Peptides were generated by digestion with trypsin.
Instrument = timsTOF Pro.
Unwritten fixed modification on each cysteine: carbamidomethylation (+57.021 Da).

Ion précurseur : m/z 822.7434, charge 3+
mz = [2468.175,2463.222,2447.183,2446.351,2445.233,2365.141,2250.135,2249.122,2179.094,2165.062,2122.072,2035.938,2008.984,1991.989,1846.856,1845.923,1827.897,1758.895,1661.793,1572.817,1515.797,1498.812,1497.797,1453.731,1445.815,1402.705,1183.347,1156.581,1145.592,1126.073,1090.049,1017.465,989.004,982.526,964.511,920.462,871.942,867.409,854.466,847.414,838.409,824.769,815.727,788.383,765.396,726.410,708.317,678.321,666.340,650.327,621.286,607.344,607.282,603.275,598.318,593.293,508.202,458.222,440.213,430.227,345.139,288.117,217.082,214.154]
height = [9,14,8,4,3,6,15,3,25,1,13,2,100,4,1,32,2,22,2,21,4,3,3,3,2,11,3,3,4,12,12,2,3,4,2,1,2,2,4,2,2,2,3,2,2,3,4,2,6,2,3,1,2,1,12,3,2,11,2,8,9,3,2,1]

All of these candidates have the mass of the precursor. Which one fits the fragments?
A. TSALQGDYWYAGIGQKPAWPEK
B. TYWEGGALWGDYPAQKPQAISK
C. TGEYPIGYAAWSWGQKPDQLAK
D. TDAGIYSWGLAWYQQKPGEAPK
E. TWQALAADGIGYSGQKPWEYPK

D = TDAGIYSWGLAWYQQKPGEAPK.

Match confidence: 99%
Ion assignments: y6 (598.318); y7 +K (726.410); y8 +Q (854.466); y9 +Q (982.526); y10 +Y (1145.592); y11²⁺ +W (666.340); y12 +A (1402.705); y13 +L (1515.797); y14 +G (1572.817); y15 +W (1758.895); y16 +S (1845.923); y17 +Y (2008.984); y18 +I (2122.072); y19 +G (2179.094); y19²⁺ (1090.049); y20 +A (2250.135); y21 +D (2365.141); b2 +TD (217.082); b3 +A (288.117); b4 +G (345.139); b5 +I (458.222); b6 +Y (621.286); b7 +S (708.317); y9-H2O (964.511); y13-H2O (1497.797); y16-H2O (1827.897); b5-H2O (440.213); b6-H2O (603.275); a5 (430.227); a6 (593.293); y13-H2O isotope (1498.812)